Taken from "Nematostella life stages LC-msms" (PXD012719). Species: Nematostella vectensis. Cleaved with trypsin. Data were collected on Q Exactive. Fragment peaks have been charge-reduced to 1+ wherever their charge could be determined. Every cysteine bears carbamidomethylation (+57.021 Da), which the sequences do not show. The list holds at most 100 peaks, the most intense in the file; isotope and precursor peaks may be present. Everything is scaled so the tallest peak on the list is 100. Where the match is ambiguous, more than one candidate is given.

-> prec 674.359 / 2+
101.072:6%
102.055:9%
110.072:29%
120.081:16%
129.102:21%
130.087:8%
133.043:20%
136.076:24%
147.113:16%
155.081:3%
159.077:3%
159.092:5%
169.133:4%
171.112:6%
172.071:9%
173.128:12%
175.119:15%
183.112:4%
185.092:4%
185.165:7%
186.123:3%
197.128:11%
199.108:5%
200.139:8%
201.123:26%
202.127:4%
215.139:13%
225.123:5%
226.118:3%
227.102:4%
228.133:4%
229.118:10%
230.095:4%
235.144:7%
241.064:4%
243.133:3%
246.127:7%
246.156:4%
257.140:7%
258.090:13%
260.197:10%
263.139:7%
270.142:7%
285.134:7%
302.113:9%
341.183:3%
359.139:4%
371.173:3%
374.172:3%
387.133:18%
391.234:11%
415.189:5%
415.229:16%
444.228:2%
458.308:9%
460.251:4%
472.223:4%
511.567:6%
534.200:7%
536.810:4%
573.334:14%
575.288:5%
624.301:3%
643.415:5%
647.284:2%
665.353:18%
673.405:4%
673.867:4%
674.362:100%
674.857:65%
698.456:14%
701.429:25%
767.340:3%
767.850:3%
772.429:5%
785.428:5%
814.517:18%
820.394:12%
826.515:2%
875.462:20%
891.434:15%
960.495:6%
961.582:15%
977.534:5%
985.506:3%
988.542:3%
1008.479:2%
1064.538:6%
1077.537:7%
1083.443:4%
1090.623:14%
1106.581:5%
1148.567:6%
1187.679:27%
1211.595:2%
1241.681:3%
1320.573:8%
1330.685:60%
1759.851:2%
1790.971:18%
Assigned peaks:
175.119 → y1 +R
246.156 → y2 +A
458.308 → y4 +LV
573.334 → y5 +D
701.429 → y6 +K
814.517 → y7 +I
961.582 → y8 +F
1090.623 → y9 +E
1187.679 → y10 +P
258.090 → b2 +CP
387.133 → b3 +E
534.200 → b4 +F
647.284 → b5 +I
536.810 → y9-H2O++
133.043 → a1
230.095 → a2
359.139 → a3
665.353 → precursor-H2O++
674.362 → precursor++
374.172 → internal PEF
102.055 → imm E
120.081 → imm F
Putative peptide: CPEFIKDLVAR [0.99]
Modified residues: only the fixed ones
Elemental formula: C60H98N16O17S
Calculated monoisotopic mass: 1346.7017 Da
Intensity explained: 34%
Backbone bonds with an ion: 9 of 10
Organism: Nematostella vectensis
Neutral mass: 1346.703 Da
Order taken from the database: L8-V9